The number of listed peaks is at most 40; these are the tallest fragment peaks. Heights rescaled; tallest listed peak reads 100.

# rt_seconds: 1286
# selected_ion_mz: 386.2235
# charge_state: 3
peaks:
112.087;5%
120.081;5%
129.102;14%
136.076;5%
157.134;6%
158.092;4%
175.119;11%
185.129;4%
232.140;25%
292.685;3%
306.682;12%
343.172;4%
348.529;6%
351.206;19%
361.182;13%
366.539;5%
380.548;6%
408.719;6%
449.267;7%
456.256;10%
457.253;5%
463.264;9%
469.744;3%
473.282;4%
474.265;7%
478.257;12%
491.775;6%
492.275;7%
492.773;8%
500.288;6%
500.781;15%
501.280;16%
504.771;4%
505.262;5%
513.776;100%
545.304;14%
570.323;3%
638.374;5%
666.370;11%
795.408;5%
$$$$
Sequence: IARDRALEGR - high, 99%
Monoisotopic mass: 1155.6473 Da
Precursor error: +1.2 ppm
Matched intensity: 73%
Cleavages seen: 9 of 9
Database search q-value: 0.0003
Protein match: Trafficking protein particle complex subunit 5 (TRAPPC5, Q8IUR0)
Observed mass: 1155.649 Da
Ions assigned: 112.087 [immonium R-NH3], 157.134 [a2+], 158.092 [y1-NH3+], 175.119 [y1+], 185.129 [b2+], 232.140 [y2+], 306.682 [b5++], 343.172 [y3-H2O+], 348.529 [y9+++], 351.206 [y6++], 361.182 [y3+], 380.548 [prec-NH3+++], 408.719 [y7++], 456.256 [b4+], 463.264 [b8++], 474.265 [y4+], 478.257 [y8-NH3++], 491.775 [b9++], 492.275 [b9++ isotope], 492.773 [b9++ 2nd isotope], 513.776 [y9-NH3++], 545.304 [y5+], 666.370 [b6-NH3+]

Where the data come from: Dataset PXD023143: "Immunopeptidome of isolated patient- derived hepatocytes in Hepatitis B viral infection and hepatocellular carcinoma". Taxonomy: Homo sapiens. Sample conditions: extract: HLA-I bound peptides (immunoprecipitation). These are peptides measured without any protease digest. Acquisition details: instrument Orbitrap Fusion Lumos, fragmentation HCD.